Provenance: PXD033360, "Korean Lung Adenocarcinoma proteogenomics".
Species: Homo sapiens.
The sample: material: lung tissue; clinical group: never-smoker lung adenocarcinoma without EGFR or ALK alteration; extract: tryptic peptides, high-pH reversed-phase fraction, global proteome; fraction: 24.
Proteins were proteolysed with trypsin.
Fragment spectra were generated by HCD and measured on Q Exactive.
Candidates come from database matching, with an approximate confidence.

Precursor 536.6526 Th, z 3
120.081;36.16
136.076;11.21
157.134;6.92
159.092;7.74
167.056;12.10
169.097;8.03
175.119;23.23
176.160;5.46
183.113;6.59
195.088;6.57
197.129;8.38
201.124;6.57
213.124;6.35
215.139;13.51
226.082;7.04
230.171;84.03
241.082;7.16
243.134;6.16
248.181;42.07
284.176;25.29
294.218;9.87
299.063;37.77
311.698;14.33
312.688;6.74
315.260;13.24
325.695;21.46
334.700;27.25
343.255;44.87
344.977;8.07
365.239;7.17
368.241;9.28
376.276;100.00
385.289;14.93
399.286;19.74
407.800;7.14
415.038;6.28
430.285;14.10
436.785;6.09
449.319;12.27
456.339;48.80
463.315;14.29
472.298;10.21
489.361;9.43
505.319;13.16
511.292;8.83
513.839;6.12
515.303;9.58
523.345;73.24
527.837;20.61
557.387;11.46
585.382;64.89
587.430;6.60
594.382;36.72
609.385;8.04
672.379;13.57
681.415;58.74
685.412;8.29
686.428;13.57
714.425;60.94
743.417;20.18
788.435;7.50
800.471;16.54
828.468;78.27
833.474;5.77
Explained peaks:
| m/z | ion |
|---|---|
| 376.276 | y1+ |
| 523.345 | y2+ |
| 594.382 | y3+ |
| 681.415 | y4+ |
| 343.255 | b1+ |
| 456.339 | b2+ |
| 585.382 | b3+ |
| 714.425 | b4+ |
| 828.468 | b5+ |
| 315.260 | a1+ |
| 557.387 | a3+ |
| 686.428 | a4+ |
| 800.471 | a5+ |
| 215.139 | internal-LE-CO |
| 243.134 | internal-LE |
| 120.081 | imm. F |
| 230.171 | intact tag |
Likeliest peptide: [TMT6plex]-LLEENVSAFK[TMT6plex]
Confidence: firm
Also possible: none found
Molecular formula: C68[13C]8H124N14[15N]2O21
Precursor error: +1.5 ppm
Bond coverage: 9 of 9
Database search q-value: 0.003
Source protein: Structural maintenance of chromosomes protein 4 (SMC4, Q9NTJ3)
Location: 858-867
Protein's organism: Homo sapiens
Neutral mass: 1606.936 Da
Order not shown by the fragments: none